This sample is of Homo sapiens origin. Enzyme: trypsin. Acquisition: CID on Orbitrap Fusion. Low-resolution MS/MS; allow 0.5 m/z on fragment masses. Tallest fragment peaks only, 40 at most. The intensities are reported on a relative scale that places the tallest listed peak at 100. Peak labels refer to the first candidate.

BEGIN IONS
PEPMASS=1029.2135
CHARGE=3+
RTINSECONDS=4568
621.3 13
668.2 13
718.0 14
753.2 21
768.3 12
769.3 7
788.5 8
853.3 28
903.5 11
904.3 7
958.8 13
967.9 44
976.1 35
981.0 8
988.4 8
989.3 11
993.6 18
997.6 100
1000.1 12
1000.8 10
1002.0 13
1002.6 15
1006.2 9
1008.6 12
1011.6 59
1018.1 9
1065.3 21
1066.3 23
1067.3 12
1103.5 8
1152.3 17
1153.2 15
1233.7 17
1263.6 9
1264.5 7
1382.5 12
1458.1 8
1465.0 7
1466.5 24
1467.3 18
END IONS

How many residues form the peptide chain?
The peptide has 23 residues.

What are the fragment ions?
  621.3 y(4)
  768.3 y(5) +F
  1065.3 y(8) +PSL
  1152.3 y(9) +S
  753.2 b(10)(2+)
  788.5 b(11)(2+) +A
  853.3 b(12)(2+) +E
  903.5 b(13)(2+) +T
  967.9 b(14)(2+) +Q
  1002.0 b(15)-H2O(2+)
  1263.6 y(20)(2+) or y(10)-NH3
  769.3 y(5)+i
  1153.2 y(9)+i

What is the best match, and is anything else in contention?
(tmt)-NSESESNK(tmt)VAAETQSPSLFGSTK(tmt) (confidence 0.99)

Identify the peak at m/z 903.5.
mz=903.5; ion=b(13)(2+); description=the first 13 residues (NSESESNKVAAET), charge 2+

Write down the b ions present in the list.
b10, b11, b12, b13 and b14.

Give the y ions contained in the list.
y4, y5, y8 and y9.